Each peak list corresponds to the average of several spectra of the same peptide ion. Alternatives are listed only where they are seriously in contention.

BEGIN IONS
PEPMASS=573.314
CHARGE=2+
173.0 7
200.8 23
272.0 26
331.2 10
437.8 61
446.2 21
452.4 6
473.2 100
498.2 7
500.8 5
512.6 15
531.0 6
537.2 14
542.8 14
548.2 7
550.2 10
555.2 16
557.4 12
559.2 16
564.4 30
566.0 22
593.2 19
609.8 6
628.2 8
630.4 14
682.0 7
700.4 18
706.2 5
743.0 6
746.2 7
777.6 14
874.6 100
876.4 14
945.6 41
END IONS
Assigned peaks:
173.0  a2
272.0  b3
331.2  y3
437.8  y8(2+)
446.2  y4
473.2  y9(2+)
498.2  b5-18
559.2  y5
564.4  parent-18(2+)
630.4  y6
700.4  b7
777.6  y7
874.6  y8
945.6  y9
Best match: AEAPFAIDAIK - 99%
Molecular formula: C53H84N12O16; Cleavages seen: 7 of 10; Taxon: Danio rerio

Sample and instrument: The material is from Danio rerio. Fragmentation technique: CID. Expect fragment mass errors of up to 0.5 m/z.